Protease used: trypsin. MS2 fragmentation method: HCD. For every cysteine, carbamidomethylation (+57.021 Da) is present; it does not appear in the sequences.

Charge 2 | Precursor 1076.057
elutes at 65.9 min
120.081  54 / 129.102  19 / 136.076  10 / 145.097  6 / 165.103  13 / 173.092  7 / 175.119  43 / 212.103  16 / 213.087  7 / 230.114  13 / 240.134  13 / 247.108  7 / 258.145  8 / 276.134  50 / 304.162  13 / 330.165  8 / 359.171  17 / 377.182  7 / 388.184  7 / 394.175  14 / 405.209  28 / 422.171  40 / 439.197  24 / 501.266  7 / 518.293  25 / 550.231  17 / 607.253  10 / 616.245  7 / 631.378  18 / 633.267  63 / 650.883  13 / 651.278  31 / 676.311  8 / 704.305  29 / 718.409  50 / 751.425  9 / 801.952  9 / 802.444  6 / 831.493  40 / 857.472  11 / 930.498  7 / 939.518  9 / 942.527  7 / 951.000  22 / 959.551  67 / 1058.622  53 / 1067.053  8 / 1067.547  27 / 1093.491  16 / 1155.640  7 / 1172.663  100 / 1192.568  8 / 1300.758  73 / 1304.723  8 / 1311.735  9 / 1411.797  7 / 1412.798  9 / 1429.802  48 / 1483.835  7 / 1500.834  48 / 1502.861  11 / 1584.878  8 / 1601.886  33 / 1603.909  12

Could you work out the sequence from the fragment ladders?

Neutral mass 2150.099 Da (precursor m/z 1076.057, 2+).

Reading from the C-terminal end, the y series starts at water plus a proton (19.018):
y1 175.119: +156.101 = R
y2 304.162: +129.043 = E
y3 405.209: +101.047 = T
y4 518.293: +113.084 = L/I
y5 631.378: +113.085 = L/I
y6 718.409: +87.031 = S
y7 831.493: +113.084 = L/I
y8 959.551: +128.058 = Q
y9 1058.622: +99.071 = V
y10 1172.663: +114.041 = N
y11 1300.758: +128.095 = K
y12 1429.802: +129.044 = E
y13 1500.834: +71.032 = A
y14 1601.886: +101.052 = T
Last y ion to MH+: 549.22 = an open gap

Take a proton (1.007) as the start and read the b series from the N-terminus:
b? 422.171: +421.164 = an open gap
b? 550.231: +128.060 = Q
b? 651.278: +101.047 = T
b? 1093.491: +442.213 = an open gap
b? 1192.568: +99.077 = V

These steps get as far as (421.164 Da)QTAEKNVQLSLLTER, leaving the gaps open. Leu and Ile weigh the same, so both are written L.

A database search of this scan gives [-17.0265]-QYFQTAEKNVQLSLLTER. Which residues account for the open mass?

421.164: [-17.0265]-QYF, 421.164 by calculation
Peptide mass: 2150.101 Da (calculated).

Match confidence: high, 99%
Fragment assignments: y10 (1172.663), y11 (1300.758), y8 (959.551), b5-H2O (633.267), Imm-F (120.081), y9 (1058.622), y6 (718.409), FQ internal (276.134), y12 (1429.802), y13 (1500.834), y1 (175.119), b3 (422.171), y7 (831.493), y14 (1601.886), b5 (651.278), b6-H2O (704.305), y3 (405.209), p-NH3(2+) (1067.547), y4 (518.293), YFQ internal (439.197), y5 (631.378), FQT-H2O internal (359.171), b4 (550.231), QT-H2O internal (212.103), b9 (1093.491), a3 (394.175), y11(2+) (650.883), EK-H2O internal (240.134), QT internal (230.114), y2 (304.162), Imm-Y (136.076), y12-H2O isotope (1412.798), b10 (1192.568), p-H2O(2+) (1067.053), EK internal (258.145), y10-NH3 (1155.640), TA internal (173.092), y4-NH3 (501.266), a2 (247.108), y12-H2O (1411.797), y3-NH3 (388.184), y8-NH3 (942.527), FQT internal (377.182), y16-NH3(2+) (930.498), TA-CO internal (145.097)